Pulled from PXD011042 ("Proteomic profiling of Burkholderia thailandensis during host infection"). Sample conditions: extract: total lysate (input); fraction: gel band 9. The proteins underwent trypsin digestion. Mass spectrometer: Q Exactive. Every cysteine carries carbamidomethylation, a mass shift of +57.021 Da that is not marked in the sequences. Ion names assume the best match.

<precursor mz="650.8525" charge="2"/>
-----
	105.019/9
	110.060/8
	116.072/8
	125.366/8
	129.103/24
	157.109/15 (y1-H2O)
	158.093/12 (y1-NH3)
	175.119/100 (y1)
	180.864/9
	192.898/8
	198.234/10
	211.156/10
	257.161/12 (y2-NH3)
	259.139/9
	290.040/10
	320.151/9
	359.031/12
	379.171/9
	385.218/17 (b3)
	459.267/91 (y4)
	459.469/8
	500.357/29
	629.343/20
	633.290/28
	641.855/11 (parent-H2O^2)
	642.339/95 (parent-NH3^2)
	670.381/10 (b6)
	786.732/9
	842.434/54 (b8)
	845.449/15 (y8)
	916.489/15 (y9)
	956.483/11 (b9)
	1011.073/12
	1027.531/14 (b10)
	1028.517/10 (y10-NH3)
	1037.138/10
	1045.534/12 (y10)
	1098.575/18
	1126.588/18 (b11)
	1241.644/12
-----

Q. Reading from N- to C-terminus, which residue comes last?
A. Arginine, i.e. R.

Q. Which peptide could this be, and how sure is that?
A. RVEAITGDNAVR [very strong]